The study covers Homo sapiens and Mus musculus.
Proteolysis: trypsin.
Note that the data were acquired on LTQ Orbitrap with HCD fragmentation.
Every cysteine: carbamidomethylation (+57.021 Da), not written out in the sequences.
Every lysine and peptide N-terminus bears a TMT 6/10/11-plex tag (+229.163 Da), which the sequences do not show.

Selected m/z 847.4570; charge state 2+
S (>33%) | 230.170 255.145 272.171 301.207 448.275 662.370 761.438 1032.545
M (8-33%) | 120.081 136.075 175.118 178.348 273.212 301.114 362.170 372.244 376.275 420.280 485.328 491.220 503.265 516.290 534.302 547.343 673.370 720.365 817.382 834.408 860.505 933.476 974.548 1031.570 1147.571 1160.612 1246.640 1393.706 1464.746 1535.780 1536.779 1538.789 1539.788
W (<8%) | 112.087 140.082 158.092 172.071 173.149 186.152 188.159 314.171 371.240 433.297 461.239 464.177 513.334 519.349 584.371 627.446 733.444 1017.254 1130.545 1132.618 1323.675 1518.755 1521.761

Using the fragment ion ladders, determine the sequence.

The precursor is at m/z 847.4570, its charge is 2+, and its neutral mass is 1692.899 Da.

Reading the y ions from the C-terminus, with water plus a proton (19.018) as the start:
y1 175.118: +156.100 = R
y2 272.171: +97.053 = P
y3 371.240: +99.069 = V
y4 534.302: +163.062 = Y
y? 720.365: +186.063 = perhaps W, or A + D, or E + G (order unknown)
y? 834.408: +114.043 = N
y? 933.476: +99.068 = V
y? 1032.545: +99.069 = V
y? 1147.571: +115.026 = D
y? 1246.640: +99.069 = V
y? 1393.706: +147.066 = F
Interval from the last y ion to the full peptide (MH+): 300.20 = A with the terminal +229.16

In the b series, reading runs from the N-terminus and begins at a proton (1.007):
b1 301.207: +300.200 = A with the terminal +229.16
b2 448.275: +147.068 = F
b3 547.343: +99.068 = V
b4 662.370: +115.027 = D
b5 761.438: +99.068 = V
b6 860.505: +99.067 = V
b7 974.548: +114.043 = N
b8 1031.570: +57.022 = G
b9 1160.612: +129.042 = E
b10 1323.675: +163.063 = Y
Between the last b ion and the whole peptide (MH+ - H2O): 352.22 = an unread stretch

The match is AFVDVVNGEYVPR (calculated mass 1692.904 Da).

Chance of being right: 99%
Labelled peaks: {"b4": 662.370, "intact tag": 230.170, "y9": 1032.545, "b5": 761.438, "b1": 301.207, "b2": 448.275, "y2-NH3": 255.145, "y2": 272.171, "a1": 273.212, "b6": 860.505, "y4": 534.302, "b9": 1160.612, "imm Y": 136.075, "y1": 175.118, "y10": 1147.571, "y12": 1393.706, "b3": 547.343, "a2": 420.280, "y11": 1246.640, "y8": 933.476, "int FVD": 362.170, "y4-H2O": 516.290, "int NGE": 301.114, "imm F": 120.081, "b8": 1031.570, "y7-NH3": 817.382, "b7": 974.548, "y6": 720.365, "y7": 834.408, "int NG": 172.071, "y3": 371.240, "a9": 1132.618, "a3": 519.349, "y1-NH3": 158.092, "b10": 1323.675, "int NGEY": 464.177, "int FVDV": 461.239, "a5": 733.444, "imm R-NH3": 112.087, "int VDV": 314.171, "y10-NH3": 1130.545}